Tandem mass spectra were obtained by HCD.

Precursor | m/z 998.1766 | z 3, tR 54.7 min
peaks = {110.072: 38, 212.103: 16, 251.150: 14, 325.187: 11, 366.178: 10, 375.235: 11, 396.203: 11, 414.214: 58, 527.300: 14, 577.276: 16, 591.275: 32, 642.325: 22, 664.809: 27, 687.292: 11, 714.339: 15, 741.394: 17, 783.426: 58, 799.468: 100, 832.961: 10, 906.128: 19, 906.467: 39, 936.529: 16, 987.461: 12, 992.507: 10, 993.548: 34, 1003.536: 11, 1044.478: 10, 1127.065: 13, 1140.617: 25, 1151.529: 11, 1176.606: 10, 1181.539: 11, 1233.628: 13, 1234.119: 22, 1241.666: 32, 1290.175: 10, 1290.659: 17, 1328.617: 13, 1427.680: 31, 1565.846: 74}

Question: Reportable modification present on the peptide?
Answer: Nope.

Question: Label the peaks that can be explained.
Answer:
375.24 y3
799.47 y7
936.53 y8
993.55 y9
1140.62 y10
1241.67 y11
1565.85 y14
783.43 y14^2
832.96 y15^2
1003.54 y18^2
906.13 y24^3
414.21 b3
527.30 b4
642.33 b5
741.39 b6
987.46 b8
1044.48 b9
1181.54 b10
591.28 b10^2
1328.62 b11
664.81 b11^2
1427.68 b12
714.34 b12^2
396.20 b3-H2O
992.51 prec-NH3^3
212.10 internal PN
251.15 internal LH
325.19 internal PNI
366.18 internal HLD
110.07 imm. H
906.47 y24^3 M+1

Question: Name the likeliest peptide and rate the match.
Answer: YLHLDVMDGHFVPNITFGHPVVESLR - 99%